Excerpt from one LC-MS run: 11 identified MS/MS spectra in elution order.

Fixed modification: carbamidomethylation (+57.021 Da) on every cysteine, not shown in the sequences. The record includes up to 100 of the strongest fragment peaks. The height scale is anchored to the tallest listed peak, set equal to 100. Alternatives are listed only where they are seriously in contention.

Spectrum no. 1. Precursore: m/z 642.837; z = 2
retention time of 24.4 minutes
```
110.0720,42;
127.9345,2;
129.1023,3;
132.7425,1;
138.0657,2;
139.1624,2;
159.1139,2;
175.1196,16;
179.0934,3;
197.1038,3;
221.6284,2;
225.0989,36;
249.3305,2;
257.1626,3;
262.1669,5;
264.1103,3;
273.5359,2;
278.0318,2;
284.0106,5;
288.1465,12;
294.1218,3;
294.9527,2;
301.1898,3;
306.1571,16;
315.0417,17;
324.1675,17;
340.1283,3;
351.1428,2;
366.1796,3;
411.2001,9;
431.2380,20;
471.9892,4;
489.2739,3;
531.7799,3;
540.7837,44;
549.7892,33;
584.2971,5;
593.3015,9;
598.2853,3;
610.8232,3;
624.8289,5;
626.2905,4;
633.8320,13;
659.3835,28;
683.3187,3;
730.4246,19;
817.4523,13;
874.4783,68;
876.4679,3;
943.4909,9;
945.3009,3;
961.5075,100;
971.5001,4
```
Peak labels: 175.1196 is y1; 489.2739 is y4; 659.3835 is y6; 730.4246 is y7; 817.4523 is y8; 874.4783 is y9; 961.5075 is y10; 549.7892 is y11++; 593.3015 is y12++; 324.1675 is b3; 411.2001 is b4; 626.2905 is b7; 683.3187 is b8; 257.1626 is y2-NH3; 943.4909 is y10-H2O; 540.7837 is y11-H2O++; 584.2971 is y12-H2O++; 306.1571 is b3-H2O; 159.1139 is a2; 633.8320 is prec-H2O++; 197.1038 is SH-CO internal; 225.0989 is SH internal; 110.0720 is immonium H
Interpretation: VSHSGSAGLSQVR - 0.99
From protein: Nuclear factor related to kappa-B-binding protein (NFRKB, Q6P4R8)
Observed mass: 1283.659 Da
Residues the ladder does not order: S10-V12

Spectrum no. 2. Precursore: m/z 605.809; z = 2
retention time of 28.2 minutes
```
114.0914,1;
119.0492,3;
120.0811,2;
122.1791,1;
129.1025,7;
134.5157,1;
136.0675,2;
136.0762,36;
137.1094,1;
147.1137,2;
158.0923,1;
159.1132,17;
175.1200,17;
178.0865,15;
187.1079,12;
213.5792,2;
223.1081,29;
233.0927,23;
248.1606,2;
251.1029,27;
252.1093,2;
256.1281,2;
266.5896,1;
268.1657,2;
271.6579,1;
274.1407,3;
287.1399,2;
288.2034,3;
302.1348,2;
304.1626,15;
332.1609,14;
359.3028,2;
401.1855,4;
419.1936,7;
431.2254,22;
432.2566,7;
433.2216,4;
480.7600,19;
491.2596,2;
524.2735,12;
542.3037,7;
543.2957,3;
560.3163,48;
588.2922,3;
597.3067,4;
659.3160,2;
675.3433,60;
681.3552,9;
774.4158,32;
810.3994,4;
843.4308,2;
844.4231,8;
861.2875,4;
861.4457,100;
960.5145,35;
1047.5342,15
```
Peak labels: 175.1200 is y1; 304.1626 is y2; 432.2566 is y3; 560.3163 is y4; 675.3433 is y5; 774.4158 is y6; 861.4457 is y7; 431.2254 is y7++; 960.5145 is y8; 480.7600 is y8++; 1047.5342 is y9; 524.2735 is y9++; 251.1029 is b2; 158.0923 is y1-NH3; 287.1399 is y2-NH3; 542.3037 is y4-H2O; 543.2957 is y4-NH3; 843.4308 is y7-H2O; 844.4231 is y7-NH3; 233.0927 is b2-H2O; 332.1609 is b3-H2O; 419.1936 is b4-H2O; 223.1081 is a2; 159.1132 is SV-CO internal; 187.1079 is SV internal; 256.1281 is SVS-H2O internal; 274.1407 is SVS internal; 302.1348 is SVD internal; 136.0762 is immonium Y
Interpretation: YSVSVDQKER - 0.99
From protein: Protein DPCD (DPCD, Q9BVM2)
Observed mass: 1209.603 Da
Residues the ladder does not order: none

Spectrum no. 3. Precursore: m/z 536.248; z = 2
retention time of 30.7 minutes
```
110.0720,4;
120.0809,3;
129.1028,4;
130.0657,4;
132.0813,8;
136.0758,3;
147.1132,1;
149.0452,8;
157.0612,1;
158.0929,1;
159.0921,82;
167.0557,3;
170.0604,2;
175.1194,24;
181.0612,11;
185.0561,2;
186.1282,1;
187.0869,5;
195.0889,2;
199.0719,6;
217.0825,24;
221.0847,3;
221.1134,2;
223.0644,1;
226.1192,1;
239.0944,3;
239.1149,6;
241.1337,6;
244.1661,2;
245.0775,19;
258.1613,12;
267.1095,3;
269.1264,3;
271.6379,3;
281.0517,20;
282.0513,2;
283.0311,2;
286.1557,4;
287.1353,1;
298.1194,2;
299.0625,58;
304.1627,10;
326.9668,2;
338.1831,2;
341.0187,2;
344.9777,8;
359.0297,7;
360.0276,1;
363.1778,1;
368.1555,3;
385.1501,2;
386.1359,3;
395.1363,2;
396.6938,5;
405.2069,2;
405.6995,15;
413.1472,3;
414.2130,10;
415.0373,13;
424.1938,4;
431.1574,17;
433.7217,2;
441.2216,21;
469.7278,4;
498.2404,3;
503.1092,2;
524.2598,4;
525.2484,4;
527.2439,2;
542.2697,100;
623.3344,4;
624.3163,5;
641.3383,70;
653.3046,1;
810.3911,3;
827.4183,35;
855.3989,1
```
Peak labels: 175.1194 is y1; 304.1627 is y2; 441.2216 is y3; 542.2697 is y4; 271.6379 is y4++; 641.3383 is y5; 827.4183 is y6; 414.2130 is y6++; 245.0775 is b2; 431.1574 is b3; 158.0929 is y1-NH3; 287.1353 is y2-NH3; 424.1938 is y3-NH3; 524.2598 is y4-H2O; 525.2484 is y4-NH3; 624.3163 is y5-NH3; 810.3911 is y6-NH3; 405.2069 is y6-H2O++; 405.6995 is y6-NH3++; 469.7278 is y7-H2O++; 413.1472 is b3-H2O; 217.0825 is a2; 527.2439 is prec-H2O++; 239.1149 is TH internal; 258.1613 is WV-CO internal; 267.1095 is HE internal; 286.1557 is WV internal; 338.1831 is VTH internal; 368.1555 is THE internal; 110.0720 is immonium H; 159.0921 is immonium W
Interpretation: DEWVTHER - 0.99
From protein: Histone acetyltransferase KAT5 (KAT5, Q92993)
Observed mass: 1070.481 Da
Residues the ladder does not order: D1-E2

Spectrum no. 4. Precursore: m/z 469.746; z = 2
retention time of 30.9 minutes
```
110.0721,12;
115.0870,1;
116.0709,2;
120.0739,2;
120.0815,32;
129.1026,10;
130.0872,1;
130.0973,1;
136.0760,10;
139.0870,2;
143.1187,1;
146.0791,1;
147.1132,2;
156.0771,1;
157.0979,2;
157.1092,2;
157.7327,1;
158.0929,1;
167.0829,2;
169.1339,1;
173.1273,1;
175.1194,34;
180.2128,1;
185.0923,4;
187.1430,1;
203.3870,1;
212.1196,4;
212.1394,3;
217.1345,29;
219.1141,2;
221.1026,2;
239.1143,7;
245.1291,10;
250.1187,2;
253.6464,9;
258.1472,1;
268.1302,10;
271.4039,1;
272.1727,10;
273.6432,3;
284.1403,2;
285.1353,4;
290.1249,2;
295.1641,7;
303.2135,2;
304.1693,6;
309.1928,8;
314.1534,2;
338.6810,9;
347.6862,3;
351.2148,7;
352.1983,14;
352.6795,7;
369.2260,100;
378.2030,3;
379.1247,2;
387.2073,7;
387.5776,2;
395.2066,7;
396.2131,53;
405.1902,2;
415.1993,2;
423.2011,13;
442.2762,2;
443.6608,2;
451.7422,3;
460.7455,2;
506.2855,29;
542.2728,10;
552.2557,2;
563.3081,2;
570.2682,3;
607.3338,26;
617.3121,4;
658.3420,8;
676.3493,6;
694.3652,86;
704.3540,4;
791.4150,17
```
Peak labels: 175.1194 is y1; 272.1727 is y2; 369.2260 is y3; 506.2855 is y4; 253.6464 is y4++; 607.3338 is y5; 304.1693 is y5++; 694.3652 is y6; 347.6862 is y6++; 791.4150 is y7; 396.2131 is y7++; 245.1291 is b2; 570.2682 is b5; 157.1092 is y1-H2O; 158.0929 is y1-NH3; 351.2148 is y3-H2O; 352.1983 is y3-NH3; 295.1641 is y5-H2O++; 676.3493 is y6-H2O; 338.6810 is y6-H2O++; 387.2073 is y7-H2O++; 314.1534 is b3-H2O; 415.1993 is b4-H2O; 552.2557 is b5-H2O; 217.1345 is a2; 542.2728 is a5; 460.7455 is prec-H2O++; 157.0979 is PS-CO internal; 167.0829 is PS-H2O internal; 185.0923 is PS internal; 221.1026 is TH-H2O internal; 239.1143 is TH internal; 423.2011 is PSTH internal; 110.0721 is immonium H; 120.0815 is immonium F
Interpretation: FPSTHPPR - 0.99
From protein: E1A-binding protein p400 (EP400, Q96L91)
Observed mass: 937.477 Da
Residues the ladder does not order: none

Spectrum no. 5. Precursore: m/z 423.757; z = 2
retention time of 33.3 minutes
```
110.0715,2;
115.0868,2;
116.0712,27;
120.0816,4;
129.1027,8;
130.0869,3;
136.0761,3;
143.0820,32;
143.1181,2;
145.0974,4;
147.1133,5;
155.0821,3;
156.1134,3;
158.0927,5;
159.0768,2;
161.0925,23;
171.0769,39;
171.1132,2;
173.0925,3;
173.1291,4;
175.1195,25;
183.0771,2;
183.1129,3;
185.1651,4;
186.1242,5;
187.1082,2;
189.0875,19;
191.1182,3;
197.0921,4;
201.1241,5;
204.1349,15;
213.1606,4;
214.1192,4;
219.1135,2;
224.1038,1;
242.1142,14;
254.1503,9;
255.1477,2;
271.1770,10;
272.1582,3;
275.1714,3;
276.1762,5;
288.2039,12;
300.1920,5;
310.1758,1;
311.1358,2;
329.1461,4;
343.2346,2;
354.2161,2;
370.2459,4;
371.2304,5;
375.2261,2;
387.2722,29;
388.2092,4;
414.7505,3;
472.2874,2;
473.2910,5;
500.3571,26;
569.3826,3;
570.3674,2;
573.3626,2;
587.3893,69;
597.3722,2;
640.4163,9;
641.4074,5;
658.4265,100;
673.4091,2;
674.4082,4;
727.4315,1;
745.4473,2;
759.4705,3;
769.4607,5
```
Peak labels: 175.1195 is y1; 288.2039 is y2; 387.2722 is y3; 500.3571 is y4; 587.3893 is y5; 658.4265 is y6; 759.4705 is y7; 189.0875 is b2; 158.0927 is y1-NH3; 271.1770 is y2-NH3; 370.2459 is y3-NH3; 569.3826 is y5-H2O; 570.3674 is y5-NH3; 640.4163 is y6-H2O; 171.0769 is b2-H2O; 242.1142 is b3-H2O; 329.1461 is b4-H2O; 161.0925 is a2; 414.7505 is prec-H2O++; 145.0974 is TA-CO internal; 155.0821 is TA-H2O internal; 159.0768 is AS internal; 173.0925 is TA internal; 173.1291 is SL-CO internal; 183.1129 is SL-H2O internal; 185.1651 is LV-CO internal; 201.1241 is SL internal; 213.1606 is LV internal; 300.1920 is SLV internal; 371.2304 is ASLV internal
Interpretation: STASLVLR - 0.99
From protein: Helicase SRCAP (SRCAP, Q6ZRS2)
Observed mass: 845.499 Da
Residues the ladder does not order: none

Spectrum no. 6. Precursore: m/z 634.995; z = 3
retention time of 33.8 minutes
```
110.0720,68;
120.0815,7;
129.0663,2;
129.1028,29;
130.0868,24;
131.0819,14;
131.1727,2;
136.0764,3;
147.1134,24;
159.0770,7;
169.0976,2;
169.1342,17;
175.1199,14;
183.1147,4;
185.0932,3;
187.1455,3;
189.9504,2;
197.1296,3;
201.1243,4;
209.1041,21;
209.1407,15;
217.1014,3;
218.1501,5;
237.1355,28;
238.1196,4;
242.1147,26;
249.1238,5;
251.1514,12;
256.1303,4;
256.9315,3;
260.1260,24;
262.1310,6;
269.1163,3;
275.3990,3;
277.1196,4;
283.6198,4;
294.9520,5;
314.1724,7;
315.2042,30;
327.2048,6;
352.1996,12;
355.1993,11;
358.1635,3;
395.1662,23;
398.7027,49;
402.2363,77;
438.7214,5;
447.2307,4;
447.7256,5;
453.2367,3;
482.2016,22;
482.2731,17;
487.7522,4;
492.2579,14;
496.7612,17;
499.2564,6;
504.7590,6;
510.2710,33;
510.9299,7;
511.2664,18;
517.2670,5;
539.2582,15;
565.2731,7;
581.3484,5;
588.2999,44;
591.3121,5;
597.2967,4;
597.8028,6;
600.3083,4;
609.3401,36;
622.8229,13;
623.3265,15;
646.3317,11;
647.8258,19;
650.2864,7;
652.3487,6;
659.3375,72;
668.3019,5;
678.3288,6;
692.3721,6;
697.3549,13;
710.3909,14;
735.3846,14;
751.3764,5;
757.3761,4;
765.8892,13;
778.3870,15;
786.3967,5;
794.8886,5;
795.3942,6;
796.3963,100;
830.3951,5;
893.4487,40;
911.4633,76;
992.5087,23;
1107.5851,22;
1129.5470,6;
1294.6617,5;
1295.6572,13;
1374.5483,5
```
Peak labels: 147.1134 is y1; 218.1501 is y2; 315.2042 is y3; 402.2363 is y4; 517.2670 is y5; 588.2999 is y6; 659.3375 is y7; 796.3963 is y8; 398.7027 is y8++; 992.5087 is y10; 496.7612 is y10++; 597.2967 is y12++; 1294.6617 is y13; 647.8258 is y13++; 697.3549 is y14++; 765.8892 is y15++; 159.0770 is b2; 260.1260 is b3; 510.2710 is b5; 609.3401 is b6; 710.3909 is b7; 911.4633 is b9; 504.7590 is b10++; 1107.5851 is b11; 622.8229 is b12++; 751.3764 is b15++; 794.8886 is b16++; 129.1028 is y1-H2O; 130.0868 is y1-NH3; 201.1243 is y2-NH3; 499.2564 is y5-H2O; 778.3870 is y8-H2O; 487.7522 is y10-H2O++; 757.3761 is y15-NH3++; 242.1147 is b3-H2O; 355.1993 is b4-H2O; 492.2579 is b5-H2O; 692.3721 is b7-H2O; 893.4487 is b9-H2O; 447.2307 is b9-H2O++; 447.7256 is b9-NH3++; 131.0819 is a2; 482.2731 is a5; 169.0976 is PA internal; 169.1342 is PV-CO internal; 185.0932 is SP internal; 197.1296 is PV internal; 209.1041 is HA internal; 209.1407 is HV-CO internal; 237.1355 is HV internal; 238.1196 is SPA-H2O internal; 251.1514 is LH internal; 256.1303 is SPA internal; 352.1996 is TLH internal; 395.1662 is HAAD internal; 110.0720 is immonium H; 597.8028 is y12++ isotope; 623.3265 is b12++ isotope; 795.3942 is b16++ isotope
Interpretation: SATLHVTSNPVHAADSPAK - 0.99
From protein: Nuclear factor related to kappa-B-binding protein (NFRKB, Q6P4R8)
Observed mass: 1901.963 Da
Residues the ladder does not order: S1-A2, S8-N9

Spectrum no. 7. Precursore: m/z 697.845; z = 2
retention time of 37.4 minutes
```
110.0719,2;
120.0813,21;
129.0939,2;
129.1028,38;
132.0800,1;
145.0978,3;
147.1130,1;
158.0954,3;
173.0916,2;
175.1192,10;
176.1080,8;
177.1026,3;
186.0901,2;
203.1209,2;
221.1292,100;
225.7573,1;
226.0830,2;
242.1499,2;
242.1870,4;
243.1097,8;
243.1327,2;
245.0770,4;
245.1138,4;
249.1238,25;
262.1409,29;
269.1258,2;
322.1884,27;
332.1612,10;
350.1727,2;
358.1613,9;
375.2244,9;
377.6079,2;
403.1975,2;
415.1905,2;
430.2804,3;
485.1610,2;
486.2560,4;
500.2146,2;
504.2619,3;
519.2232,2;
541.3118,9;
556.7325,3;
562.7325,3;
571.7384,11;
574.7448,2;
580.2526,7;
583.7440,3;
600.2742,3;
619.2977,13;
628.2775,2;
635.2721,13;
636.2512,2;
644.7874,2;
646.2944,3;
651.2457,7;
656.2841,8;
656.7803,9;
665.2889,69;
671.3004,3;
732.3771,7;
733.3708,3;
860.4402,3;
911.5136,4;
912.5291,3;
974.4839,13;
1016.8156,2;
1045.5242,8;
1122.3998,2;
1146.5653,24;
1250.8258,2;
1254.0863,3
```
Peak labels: 262.1409 is y2; 375.2244 is y3; 504.2619 is y4; 619.2977 is y5; 732.3771 is y6; 860.4402 is y7; 974.4839 is y8; 1045.5242 is y9; 1146.5653 is y10; 249.1238 is b2; 350.1727 is b3; 245.1138 is y2-NH3; 486.2560 is y4-H2O; 332.1612 is b3-H2O; 403.1975 is b4-H2O; 646.2944 is b6-NH3; 221.1292 is a2; 145.0978 is TA-CO internal; 173.0916 is TA internal; 186.0901 is AN internal; 242.1499 is QI internal; 242.1870 is IK internal; 243.1097 is NQ internal; 243.1327 is EI internal; 245.0770 is DE internal; 358.1613 is IDE internal; 120.0813 is immonium F
Interpretation: TFTANQIDEIKD - 0.99
From protein: Actin-related protein 6 (ACTR6, Q9GZN1)
Observed mass: 1393.675 Da
Residues the ladder does not order: T1-F2, K11-D12

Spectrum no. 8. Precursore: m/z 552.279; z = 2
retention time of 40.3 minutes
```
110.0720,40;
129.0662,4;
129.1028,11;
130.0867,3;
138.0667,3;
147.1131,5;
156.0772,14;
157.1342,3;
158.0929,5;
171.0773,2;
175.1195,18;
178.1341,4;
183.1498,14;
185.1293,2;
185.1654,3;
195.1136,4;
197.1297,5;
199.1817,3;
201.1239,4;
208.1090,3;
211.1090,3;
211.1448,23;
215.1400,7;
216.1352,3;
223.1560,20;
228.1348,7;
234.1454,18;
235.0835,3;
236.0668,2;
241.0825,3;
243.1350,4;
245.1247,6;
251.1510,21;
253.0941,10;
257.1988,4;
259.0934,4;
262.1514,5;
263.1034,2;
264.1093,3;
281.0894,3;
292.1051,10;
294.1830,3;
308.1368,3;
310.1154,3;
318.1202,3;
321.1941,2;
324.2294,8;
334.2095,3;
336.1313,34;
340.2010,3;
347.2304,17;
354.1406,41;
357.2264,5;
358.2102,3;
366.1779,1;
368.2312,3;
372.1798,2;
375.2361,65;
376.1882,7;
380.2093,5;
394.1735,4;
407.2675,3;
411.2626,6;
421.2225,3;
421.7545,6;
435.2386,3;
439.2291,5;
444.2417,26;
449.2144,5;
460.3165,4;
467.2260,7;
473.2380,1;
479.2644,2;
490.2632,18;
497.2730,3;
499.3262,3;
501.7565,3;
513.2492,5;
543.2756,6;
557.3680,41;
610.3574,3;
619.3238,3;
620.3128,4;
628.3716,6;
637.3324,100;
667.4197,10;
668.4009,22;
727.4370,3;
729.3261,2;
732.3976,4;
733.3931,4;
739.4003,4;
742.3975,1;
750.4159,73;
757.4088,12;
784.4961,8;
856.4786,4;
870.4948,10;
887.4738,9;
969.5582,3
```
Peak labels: 175.1195 is y1; 262.1514 is y2; 375.2361 is y3; 490.2632 is y4; 637.3324 is y5; 750.4159 is y6; 887.4738 is y7; 444.2417 is y7++; 501.7565 is y8++; 354.1406 is b3; 467.2260 is b4; 729.3261 is b6; 158.0929 is y1-NH3; 245.1247 is y2-NH3; 357.2264 is y3-H2O; 358.2102 is y3-NH3; 473.2380 is y4-NH3; 619.3238 is y5-H2O; 733.3931 is y6-NH3; 435.2386 is y7-H2O++; 336.1313 is b3-H2O; 449.2144 is b4-H2O; 439.2291 is a4; 543.2756 is prec-H2O++; 201.1239 is LS internal; 223.1560 is HL-CO internal; 251.1510 is HL internal; 253.0941 is DH internal; 263.1034 is FD internal; 366.1779 is DHL internal; 376.1882 is LFD internal; 513.2492 is DHLF internal; 110.0720 is immonium H
Interpretation: TDHLFDLSR - 0.99
From protein: DNA methyltransferase 1-associated protein 1 (DMAP1, Q9NPF5)
Observed mass: 1102.543 Da
Residues the ladder does not order: none

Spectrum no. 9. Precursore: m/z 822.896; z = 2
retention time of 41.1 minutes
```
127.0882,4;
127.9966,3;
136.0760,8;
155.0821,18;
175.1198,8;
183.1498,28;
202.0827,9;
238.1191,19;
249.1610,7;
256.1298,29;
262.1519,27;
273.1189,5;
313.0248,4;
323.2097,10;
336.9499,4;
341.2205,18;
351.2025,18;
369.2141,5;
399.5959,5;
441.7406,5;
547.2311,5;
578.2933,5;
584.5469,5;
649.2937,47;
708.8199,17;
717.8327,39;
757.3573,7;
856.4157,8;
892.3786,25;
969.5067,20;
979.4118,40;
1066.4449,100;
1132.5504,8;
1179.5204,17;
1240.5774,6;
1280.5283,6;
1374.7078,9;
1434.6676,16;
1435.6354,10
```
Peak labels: 175.1198 is y1; 262.1519 is y2; 649.2937 is y6; 892.3786 is y9; 979.4118 is y10; 1066.4449 is y11; 1179.5204 is y12; 717.8327 is y15++; 708.8199 is y15-H2O++; 183.1498 is a2; 127.0882 is PG-CO internal; 155.0821 is PG internal; 202.0827 is NS internal; 238.1191 is PGT-H2O internal; 256.1298 is PGT internal; 369.2141 is IPGT internal
Interpretation: PIPGTISSAGDGNSESR - 0.99
From protein: Helicase SRCAP (SRCAP, Q6ZRS2)
Observed mass: 1643.777 Da
Residues the ladder does not order: P1-I2, P3-T5, A9-D11, G12-E15

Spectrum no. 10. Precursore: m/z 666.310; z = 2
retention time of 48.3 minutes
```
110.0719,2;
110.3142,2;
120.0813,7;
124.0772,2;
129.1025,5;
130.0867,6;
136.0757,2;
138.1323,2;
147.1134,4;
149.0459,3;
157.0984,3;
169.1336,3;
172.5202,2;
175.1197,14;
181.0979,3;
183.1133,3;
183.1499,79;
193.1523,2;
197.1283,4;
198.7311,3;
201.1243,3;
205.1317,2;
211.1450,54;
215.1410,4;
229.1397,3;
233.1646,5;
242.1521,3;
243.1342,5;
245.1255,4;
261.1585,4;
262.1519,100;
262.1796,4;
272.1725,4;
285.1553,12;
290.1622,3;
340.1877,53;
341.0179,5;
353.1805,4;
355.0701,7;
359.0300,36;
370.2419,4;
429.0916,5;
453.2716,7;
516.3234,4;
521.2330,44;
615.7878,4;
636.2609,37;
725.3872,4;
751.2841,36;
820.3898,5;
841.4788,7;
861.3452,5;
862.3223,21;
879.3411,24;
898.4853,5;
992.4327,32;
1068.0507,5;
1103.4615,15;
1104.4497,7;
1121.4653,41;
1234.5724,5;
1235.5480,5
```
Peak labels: 175.1197 is y1; 262.1519 is y2; 521.2330 is y5; 636.2609 is y6; 751.2841 is y7; 879.3411 is y8; 992.4327 is y9; 1121.4653 is y10; 211.1450 is b2; 340.1877 is b3; 453.2716 is b4; 245.1255 is y2-NH3; 862.3223 is y8-NH3; 1103.4615 is y10-H2O; 1104.4497 is y10-NH3; 183.1499 is a2; 215.1410 is LE-CO internal; 242.1521 is LQ internal; 243.1342 is LE internal
Interpretation: PLELQDDGSDSR - 0.99
From protein: Vacuolar protein sorting-associated protein 72 homolog (VPS72, Q15906)
Observed mass: 1330.605 Da
Residues the ladder does not order: P1-L2, G8-D10

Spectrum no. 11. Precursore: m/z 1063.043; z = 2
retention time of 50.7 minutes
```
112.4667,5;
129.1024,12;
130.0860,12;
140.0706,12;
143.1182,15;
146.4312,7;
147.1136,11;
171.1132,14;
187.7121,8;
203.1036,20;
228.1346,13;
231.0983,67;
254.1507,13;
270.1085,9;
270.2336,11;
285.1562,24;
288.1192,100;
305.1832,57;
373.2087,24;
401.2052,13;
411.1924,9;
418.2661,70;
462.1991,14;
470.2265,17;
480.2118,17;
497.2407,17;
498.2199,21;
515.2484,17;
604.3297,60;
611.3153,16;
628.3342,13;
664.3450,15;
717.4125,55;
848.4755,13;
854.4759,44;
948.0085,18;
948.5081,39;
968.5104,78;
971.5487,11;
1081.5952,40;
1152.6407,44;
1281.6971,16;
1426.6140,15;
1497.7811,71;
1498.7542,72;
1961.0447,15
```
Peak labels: 147.1136 is y1; 305.1832 is y3; 418.2661 is y4; 604.3297 is y6; 717.4125 is y7; 854.4759 is y8; 968.5104 is y9; 1081.5952 is y10; 1152.6407 is y11; 1281.6971 is y12; 1497.7811 is y14; 948.0085 is y18++; 231.0983 is b2; 288.1192 is b3; 401.2052 is b4; 515.2484 is b5; 628.3342 is b6; 129.1024 is y1-H2O; 130.0860 is y1-NH3; 270.1085 is b3-H2O; 497.2407 is b5-H2O; 498.2199 is b5-NH3; 611.3153 is b6-NH3; 203.1036 is a2; 373.2087 is a4; 143.1182 is GI-CO internal; 171.1132 is GI internal; 228.1346 is IN internal; 285.1562 is GIN internal; 948.5081 is y18++ isotope
Interpretation: TEGINISEEALNHLGEIGTK - 0.99
From protein: RuvB-like 1 (RUVBL1, Q9Y265)
Observed mass: 2124.071 Da
Residues the ladder does not order: T1-E2, S7-E8, G15-E16, G18-T19

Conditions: This one is from Homo sapiens. Fragmentation method: HCD.